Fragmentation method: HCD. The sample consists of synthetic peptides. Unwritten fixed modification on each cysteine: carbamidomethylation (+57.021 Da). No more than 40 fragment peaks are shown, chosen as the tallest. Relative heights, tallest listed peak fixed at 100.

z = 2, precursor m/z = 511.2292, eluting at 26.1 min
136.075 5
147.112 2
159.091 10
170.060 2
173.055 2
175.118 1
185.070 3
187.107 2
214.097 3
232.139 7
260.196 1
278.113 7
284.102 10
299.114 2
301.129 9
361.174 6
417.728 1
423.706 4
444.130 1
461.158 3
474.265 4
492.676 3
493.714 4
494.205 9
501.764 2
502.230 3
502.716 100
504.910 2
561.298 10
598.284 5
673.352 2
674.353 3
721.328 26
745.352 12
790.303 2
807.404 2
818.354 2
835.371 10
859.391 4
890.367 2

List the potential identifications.
WNCSLEGR 99%

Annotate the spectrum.
175.118 is y1; 232.139 is y2; 474.265 is y4; 561.298 is y5; 721.328 is y6; 835.371 is y7; 301.129 is b2; 461.158 is b3; 284.102 is b2-NH3; 444.130 is b3-NH3; 502.716 is precursor-NH3(2+); 159.091 is imm(W)

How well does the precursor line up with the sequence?
Error in ppm: -0.8 (calculated m/z 511.2296).

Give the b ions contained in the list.
b2 and b3.

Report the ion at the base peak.
m/z 502.716 = precursor-NH3(2+); the whole peptide after loss of ammonia.